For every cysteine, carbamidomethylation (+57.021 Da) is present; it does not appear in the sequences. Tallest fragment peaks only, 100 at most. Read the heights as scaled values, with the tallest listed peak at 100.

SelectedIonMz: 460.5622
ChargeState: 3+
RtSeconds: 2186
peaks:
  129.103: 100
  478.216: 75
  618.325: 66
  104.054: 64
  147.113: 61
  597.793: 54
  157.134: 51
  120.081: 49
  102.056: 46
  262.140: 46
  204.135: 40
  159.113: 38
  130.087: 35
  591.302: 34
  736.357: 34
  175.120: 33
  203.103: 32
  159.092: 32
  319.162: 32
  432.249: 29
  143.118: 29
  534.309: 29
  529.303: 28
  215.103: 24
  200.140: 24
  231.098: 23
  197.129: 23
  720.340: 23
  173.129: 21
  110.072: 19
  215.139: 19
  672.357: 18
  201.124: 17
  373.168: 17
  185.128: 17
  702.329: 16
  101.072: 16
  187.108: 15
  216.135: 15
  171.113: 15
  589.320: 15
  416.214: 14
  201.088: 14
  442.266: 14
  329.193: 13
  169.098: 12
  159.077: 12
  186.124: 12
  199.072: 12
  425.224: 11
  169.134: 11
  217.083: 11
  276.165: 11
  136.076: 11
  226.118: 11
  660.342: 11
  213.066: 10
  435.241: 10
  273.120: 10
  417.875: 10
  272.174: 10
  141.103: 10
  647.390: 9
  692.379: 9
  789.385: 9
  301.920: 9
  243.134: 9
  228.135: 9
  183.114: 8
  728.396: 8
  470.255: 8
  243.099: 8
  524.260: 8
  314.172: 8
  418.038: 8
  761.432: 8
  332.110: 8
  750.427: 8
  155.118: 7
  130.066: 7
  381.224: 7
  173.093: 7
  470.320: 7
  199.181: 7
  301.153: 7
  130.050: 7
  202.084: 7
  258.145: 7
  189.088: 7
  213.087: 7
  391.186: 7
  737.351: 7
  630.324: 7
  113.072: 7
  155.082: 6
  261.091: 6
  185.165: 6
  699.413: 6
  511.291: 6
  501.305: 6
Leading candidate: SKAELMEISEDK
Probability: 99%
Also possible: none in contention
Molecular formula: C57H98N14O23S | Mass error: -0.2 ppm | Share of listed intensity explained: 35% | Protein match: Lupus La protein (SSB, P05455) | Taxon: Homo sapiens | Measured neutral mass: 1378.665 Da | Residues the ladder does not order: S1-K2, A3-E4
Fragment matches:
m/z 129.103: y1-H2O
m/z 478.216: y4
m/z 104.054: imm. M
m/z 147.113: y1
m/z 102.056: imm. E
m/z 262.140: y2
m/z 130.087: y1-NH3
m/z 591.302: y5
m/z 529.303: b5
m/z 231.098: y4-NH3++
m/z 720.340: y6
m/z 373.168: y3-H2O
m/z 702.329: y6-H2O
m/z 216.135: b2
m/z 416.214: b4
m/z 442.266: int KAEL
m/z 660.342: b6
m/z 789.385: b7
m/z 314.172: int AEL
m/z 332.110: int SED
m/z 391.186: y3
m/z 511.291: b5-H2O
m/z 501.305: a5

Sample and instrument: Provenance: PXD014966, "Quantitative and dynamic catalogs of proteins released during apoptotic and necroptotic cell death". Taxon: Homo sapiens. Recorded for this sample: treatment: vehicle (DMSO); time: 7 h; method: label-free. The proteins had been digested by trypsin. Which fragmentation method? HCD.